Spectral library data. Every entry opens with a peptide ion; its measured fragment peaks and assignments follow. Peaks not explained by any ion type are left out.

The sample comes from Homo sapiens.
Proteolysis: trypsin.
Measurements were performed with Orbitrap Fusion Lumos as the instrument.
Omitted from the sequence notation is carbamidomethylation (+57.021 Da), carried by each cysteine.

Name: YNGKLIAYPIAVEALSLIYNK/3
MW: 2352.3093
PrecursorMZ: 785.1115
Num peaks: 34
129.102 17 y1-H2O
130.086 11 y1-NH3
136.076 55 imm(Y)
147.113 12 y1
183.149 24 PI-CO internal
201.123 12 LS internal
211.144 13 PI internal
261.156 38 y2
278.112 10 b2
282.181 21 PIA internal
300.156 21 AVE internal
424.219 58 y3
510.292 13 PIAVE internal
510.780 56 b9^2
537.302 38 y4
567.320 11 b10^2
581.327 9 PIAVEA internal
602.839 21 b11^2
650.388 15 y5
652.376 19 b12^2
689.398 19 b6
737.422 77 y6
760.434 31 b7
850.507 47 y7
905.491 10 b8-H2O
921.544 59 y8
923.499 100 b8
1050.588 75 y9
1133.637 27 b10
1149.652 57 y10
1204.673 19 b11
1205.679 20 b11 M+1
1220.695 51 y11
1430.815 12 y13
Match confidence: 99%